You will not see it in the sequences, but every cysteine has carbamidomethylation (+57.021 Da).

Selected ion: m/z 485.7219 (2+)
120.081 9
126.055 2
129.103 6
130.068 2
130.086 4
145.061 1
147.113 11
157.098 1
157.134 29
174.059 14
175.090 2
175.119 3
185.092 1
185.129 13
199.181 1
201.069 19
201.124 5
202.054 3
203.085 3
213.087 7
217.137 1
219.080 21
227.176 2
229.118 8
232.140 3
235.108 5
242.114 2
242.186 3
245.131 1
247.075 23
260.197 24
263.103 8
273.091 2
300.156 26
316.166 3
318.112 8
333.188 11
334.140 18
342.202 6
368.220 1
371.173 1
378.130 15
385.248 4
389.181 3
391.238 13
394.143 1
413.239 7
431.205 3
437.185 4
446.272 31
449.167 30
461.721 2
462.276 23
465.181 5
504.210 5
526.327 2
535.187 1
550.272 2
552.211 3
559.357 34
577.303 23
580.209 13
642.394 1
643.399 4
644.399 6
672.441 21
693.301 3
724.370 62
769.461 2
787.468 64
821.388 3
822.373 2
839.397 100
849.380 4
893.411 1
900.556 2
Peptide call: MDFDAMLK (prob. 0.99)
Chemical formula: C42H67N9O13S2 | Mass error: -0.7 ppm | Share of listed intensity explained: 55% | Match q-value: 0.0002 | Source protein: Mitochondrial intermediate peptidase (LOC113502054, A0A7E5WEV8) | Species: Trichoplusia ni | Order not fixed by the main ion series: none
Fragment matches:
120.081	immonium F
129.103	y(1)-H2O+
130.086	y(1)-NH3+
147.113	y(1)+
175.090	int. AM-CO
203.085	int. AM
217.137	int. ML-CO
219.080	a(2)+
235.108	int. DF-CO
242.186	y(2)-H2O+
245.131	int. ML
247.075	b(2)+
260.197	y(2)+
263.103	int. DF
318.112	int. DAM
334.140	int. FDA
378.130	int. DFD
391.238	y(3)+
394.143	b(3)+
449.167	int. DFDA
462.276	y(4)+
465.181	int. FDAM
552.211	a(5)+
577.303	y(5)+
580.209	b(5)+
724.370	y(6)+
821.388	y(7)-H2O+
822.373	y(7)-NH3+
839.397	y(7)+

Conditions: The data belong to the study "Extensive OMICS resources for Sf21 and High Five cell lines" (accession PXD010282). The study covers Spodoptera frugiperda and Trichoplusia ni. Sample conditions: strain: High Five; material: cells; extract: tryptic peptides, high pH reversed-phase prefractionated; method: MaxQuant Andromeda peak list, HCD FTMS. Digestion was done with trypsin. The peak lists were processed by MaxQuant, which moves fragments of known charge to their 1+ m/z.